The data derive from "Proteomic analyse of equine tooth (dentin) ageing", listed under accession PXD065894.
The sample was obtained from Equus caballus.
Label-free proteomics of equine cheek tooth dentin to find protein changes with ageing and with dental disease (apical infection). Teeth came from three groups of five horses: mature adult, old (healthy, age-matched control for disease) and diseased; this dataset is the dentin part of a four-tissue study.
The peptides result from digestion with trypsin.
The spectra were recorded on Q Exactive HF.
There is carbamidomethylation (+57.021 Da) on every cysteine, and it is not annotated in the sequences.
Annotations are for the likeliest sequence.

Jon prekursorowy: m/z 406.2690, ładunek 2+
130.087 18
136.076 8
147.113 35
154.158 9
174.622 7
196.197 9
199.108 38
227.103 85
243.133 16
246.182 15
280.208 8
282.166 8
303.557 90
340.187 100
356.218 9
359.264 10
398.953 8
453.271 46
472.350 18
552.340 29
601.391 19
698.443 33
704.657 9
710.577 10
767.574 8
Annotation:
147.113 → y1
246.182 → y2
359.264 → y3
472.350 → y4
601.391 → y5
698.443 → y6
340.187 → b3
453.271 → b4
130.087 → y1-NH3
199.108 → internal PE-CO
227.103 → internal PE
243.133 → internal EL
356.218 → internal ELL
552.340 → internal PELLV
Match: IPELLVK
Probability correct: 0.99
Modifications: none
Monoisotopic mass: 810.5215 Da
Mass error: +2.4 ppm
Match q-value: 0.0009
Neutral mass: 810.523 Da